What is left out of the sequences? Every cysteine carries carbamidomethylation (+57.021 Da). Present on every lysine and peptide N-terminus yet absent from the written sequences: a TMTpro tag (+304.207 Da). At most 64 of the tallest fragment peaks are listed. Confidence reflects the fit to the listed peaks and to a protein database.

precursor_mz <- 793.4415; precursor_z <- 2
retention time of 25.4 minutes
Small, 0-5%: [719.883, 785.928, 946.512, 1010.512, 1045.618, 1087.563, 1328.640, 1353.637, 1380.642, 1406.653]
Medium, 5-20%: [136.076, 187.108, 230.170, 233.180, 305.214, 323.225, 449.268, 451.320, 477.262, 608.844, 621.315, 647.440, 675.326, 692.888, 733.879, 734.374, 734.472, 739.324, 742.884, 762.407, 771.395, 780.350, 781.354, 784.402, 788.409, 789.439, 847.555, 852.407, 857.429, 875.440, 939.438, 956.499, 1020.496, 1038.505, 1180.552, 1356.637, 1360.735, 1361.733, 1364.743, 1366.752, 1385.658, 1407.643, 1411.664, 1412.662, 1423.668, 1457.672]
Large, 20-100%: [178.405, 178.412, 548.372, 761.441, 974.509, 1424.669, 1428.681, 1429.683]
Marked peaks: 451.320 -> y1 +K; 548.372 -> y2 +P; 647.440 -> y3 +V; 734.472 -> y4 +S; 847.555 -> y5 +I; 477.262 -> b2 +GD; 739.324 -> b4 +M(ox)D; 852.407 -> b5 +I; 939.438 -> b6 +S; 1038.505 -> b7 +V; 1045.618 -> y7-CH4SO; 675.326 -> b4-CH4SO; 788.409 -> b5-CH4SO; 875.440 -> b6-CH4SO; 974.509 -> b7-CH4SO; 1020.496 -> b7-H2O; 449.268 -> a2; 1010.512 -> a7; 761.441 -> p-CH4SO++; 305.214 -> whole tag
Putative peptide: GDM(ox)DISVPK (99%)
Modified residues: oxidation on M3
Monoisotopic mass: 1584.8678 Da
Precursor error: +0.4 ppm
Intensity explained: 40%
Observed mass: 1584.868 Da
Order not shown by the fragments: G1-D2, M3-D4

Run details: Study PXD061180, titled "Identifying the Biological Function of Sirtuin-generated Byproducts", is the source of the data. The sample analysed here came from Homo sapiens. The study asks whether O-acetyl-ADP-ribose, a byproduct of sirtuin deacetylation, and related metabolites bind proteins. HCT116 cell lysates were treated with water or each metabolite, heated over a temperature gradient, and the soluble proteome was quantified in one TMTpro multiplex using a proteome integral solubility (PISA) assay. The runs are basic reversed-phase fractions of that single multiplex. Recorded for this sample: strain: HCT116; material: cell lysate; extract: soluble fraction after 48-58 °C heat gradient; multiplexed treatments: water control, O-acetyl-ADP-ribose, ADP-ribose, nicotinamide, NAD, AMP (1 mM each). The peptides come from proteins digested with trypsin. The mass spectrometer used was Orbitrap Fusion Lumos, with HCD as the fragmentation method.